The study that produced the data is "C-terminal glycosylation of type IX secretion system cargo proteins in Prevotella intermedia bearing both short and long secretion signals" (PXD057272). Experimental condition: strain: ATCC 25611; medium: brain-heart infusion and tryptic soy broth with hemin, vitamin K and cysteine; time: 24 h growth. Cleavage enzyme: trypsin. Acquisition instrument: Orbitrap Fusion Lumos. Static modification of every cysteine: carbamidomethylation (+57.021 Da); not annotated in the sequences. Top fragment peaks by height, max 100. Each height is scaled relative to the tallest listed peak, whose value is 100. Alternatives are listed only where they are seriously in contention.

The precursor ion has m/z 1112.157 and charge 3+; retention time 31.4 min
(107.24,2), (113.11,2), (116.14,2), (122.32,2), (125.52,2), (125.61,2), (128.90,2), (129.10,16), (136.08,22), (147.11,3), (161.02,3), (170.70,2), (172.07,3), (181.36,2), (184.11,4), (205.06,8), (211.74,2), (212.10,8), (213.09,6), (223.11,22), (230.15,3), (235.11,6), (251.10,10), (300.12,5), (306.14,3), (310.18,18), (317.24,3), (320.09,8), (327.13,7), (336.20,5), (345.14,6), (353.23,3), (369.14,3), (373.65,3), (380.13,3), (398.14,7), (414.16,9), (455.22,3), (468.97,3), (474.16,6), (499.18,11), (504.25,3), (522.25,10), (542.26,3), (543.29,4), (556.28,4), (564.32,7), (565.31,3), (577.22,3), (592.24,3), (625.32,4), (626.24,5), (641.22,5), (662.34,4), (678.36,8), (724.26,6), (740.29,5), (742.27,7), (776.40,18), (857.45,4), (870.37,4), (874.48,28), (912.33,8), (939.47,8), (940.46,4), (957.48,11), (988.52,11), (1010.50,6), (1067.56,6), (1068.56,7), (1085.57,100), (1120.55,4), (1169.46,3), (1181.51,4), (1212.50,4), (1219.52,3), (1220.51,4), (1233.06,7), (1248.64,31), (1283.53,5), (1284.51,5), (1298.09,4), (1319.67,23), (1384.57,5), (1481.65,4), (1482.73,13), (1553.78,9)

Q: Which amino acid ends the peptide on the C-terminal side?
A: Lysine, K.

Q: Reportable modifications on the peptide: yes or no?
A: Yes. Reportable: oxidation on M3.

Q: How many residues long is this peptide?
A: A total of 30 residues.

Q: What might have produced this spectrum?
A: SYM(+15.99)GDATKPSDNPDNGDAYAYPNPVRPDYK (99%)

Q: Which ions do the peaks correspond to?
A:
129.10 → y1-H2O
136.08 → imm Y
147.11 → y1
172.07 → int(NG)
184.11 → int(NP-CO)
205.06 → int(M(+15.99)G)
212.10 → int(NP)
213.09 → int(PD)
223.11 → a2
230.15 → int(TK)
235.11 → int(AY)
251.10 → b2
300.12 → int(PSD)
306.14 → int(AYA)
310.18 → y2
320.09 → int(M(+15.99)GD)
327.13 → int(DNP)
345.14 → int(GDAT)
353.23 → int(PVR)
380.13 → b3-H2O
398.14 → b3
414.16 → int(PSDN)
499.18 → int(PDNGD)
504.25 → y4-H2O
522.25 → y4
543.29 → y9++
564.32 → int(PNPVR)
565.31 → int(PVRPD)
577.22 → b6-CH4SO
626.24 → int(PSDNPD)
641.22 → b6
678.36 → y5
724.26 → b7-H2O
742.27 → b7
857.45 → y7-NH3
870.37 → b8
874.48 → y7
988.52 → y8
1067.56 → y9-H2O
1068.56 → y9-NH3
1085.57 → y9
1169.46 → b11
1219.52 → b12-CH4SO
1233.06 → y22++
1248.64 → y10
1283.53 → b12
1319.67 → y11
1482.73 → y12
1553.78 → y13

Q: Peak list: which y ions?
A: y1, y2, y4, y5, y7, y8, y9, y10, y11, y12, y13 and y22.

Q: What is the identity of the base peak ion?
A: Identity of m/z 1085.57: y9 - the last 9 residues (PNPVRPDYK), charge 1+.

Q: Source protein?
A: Immunoreactive 84kD antigen PG93 (PI172_0205, A0AAD1BGS8), residues 574 to 603 (shared; other genes: 3).